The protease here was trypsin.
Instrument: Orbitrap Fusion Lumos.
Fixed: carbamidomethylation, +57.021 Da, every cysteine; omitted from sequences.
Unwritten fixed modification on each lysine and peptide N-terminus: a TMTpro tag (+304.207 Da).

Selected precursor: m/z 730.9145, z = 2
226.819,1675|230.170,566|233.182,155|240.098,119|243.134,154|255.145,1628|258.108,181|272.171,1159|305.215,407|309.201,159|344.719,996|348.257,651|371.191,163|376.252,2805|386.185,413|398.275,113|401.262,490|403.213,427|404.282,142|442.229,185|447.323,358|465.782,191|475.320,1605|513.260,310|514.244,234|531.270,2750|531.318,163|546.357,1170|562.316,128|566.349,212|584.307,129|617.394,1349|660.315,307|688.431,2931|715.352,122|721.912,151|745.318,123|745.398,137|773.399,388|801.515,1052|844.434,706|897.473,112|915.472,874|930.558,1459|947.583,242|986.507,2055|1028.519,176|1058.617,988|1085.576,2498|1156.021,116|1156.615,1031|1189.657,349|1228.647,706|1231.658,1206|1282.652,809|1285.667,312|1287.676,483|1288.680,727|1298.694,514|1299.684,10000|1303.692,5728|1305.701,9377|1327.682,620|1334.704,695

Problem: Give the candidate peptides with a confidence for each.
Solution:
1. AVAAALEQMPR - 99%

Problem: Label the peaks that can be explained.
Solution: internal EQ-18 240.098 | internal LE 243.134 | y2-17 255.145 | internal EQ 258.108 | y2 272.171 | tag ion 305.215 | a1 348.257 | internal LEQ 371.191 | b1 376.252 | y3-17 386.185 | y3 403.213 | internal ALEQ 442.229 | a2 447.323 | b2 475.320 | y4-18 513.260 | y4-17 514.244 | y4 531.270 | b3 546.357 | b4 617.394 | y5 660.315 | b5 688.431 | precursor-18(2+) 721.912 | y6 773.399 | b6 801.515 | y7 844.434 | y8 915.472 | b7 930.558 | y9 986.507 | b8 1058.617 | y10 1085.576 | b9 1189.657

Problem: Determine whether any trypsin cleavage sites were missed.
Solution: No missed sites.

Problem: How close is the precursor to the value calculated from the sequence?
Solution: Against the calculated m/z of 730.9144, the error is +0.2 ppm.

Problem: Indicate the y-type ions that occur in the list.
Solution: y2, y3, y4, y5, y6, y7, y8, y9 and y10.

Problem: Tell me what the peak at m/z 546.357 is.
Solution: The ion b3 accounts for m/z 546.357: the first 3 residues (AVA), charge 1+.